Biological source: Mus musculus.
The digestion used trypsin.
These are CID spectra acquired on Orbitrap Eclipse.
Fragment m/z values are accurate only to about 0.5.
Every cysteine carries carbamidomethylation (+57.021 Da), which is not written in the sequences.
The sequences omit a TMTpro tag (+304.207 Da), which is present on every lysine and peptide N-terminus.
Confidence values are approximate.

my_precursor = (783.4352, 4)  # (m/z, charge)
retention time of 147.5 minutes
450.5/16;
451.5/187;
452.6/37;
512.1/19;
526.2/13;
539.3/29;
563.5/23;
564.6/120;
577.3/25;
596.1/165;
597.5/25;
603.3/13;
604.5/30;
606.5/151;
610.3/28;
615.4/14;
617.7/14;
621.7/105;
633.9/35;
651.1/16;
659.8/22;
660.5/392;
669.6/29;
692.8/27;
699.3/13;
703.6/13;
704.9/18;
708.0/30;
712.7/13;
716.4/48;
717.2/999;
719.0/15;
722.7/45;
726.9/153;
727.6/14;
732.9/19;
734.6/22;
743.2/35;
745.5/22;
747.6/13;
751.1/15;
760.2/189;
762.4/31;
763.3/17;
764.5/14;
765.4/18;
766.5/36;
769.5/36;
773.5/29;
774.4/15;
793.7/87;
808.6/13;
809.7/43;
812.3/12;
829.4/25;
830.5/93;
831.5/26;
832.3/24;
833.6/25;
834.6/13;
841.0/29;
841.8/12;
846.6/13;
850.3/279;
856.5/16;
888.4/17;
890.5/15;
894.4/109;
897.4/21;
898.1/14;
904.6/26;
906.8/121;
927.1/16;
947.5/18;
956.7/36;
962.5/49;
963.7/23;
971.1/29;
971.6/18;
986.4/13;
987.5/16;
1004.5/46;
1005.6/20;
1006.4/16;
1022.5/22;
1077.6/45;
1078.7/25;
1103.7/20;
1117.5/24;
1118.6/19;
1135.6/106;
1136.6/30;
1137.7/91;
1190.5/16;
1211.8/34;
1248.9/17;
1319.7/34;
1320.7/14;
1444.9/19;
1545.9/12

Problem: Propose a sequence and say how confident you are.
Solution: GIETGAEDLEILPNGLTFFSTGLK (0.99)

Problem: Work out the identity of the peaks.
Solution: {"y1": 451.5, "y2": 564.6, "y3": 621.7, "y4": 722.7, "y5": 809.7, "y6": 956.7, "y7": 1103.7, "y12²⁺": 793.7, "y13²⁺": 850.3, "y14²⁺": 906.8, "y15²⁺": 971.1, "b3": 604.5, "b6": 833.6, "b8": 1077.6, "b9²⁺": 596.1, "b10²⁺": 660.5, "b11²⁺": 717.2, "b12²⁺": 773.5, "y1 13C": 452.6, "b6 13C": 834.6, "b8 13C": 1078.7}

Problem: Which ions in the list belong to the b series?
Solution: b3, b6, b8, b9, b10, b11 and b12.

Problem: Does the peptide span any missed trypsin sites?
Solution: Count: 0.

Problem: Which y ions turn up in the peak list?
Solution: y1, y2, y3, y4, y5, y6, y7, y12, y13, y14 and y15.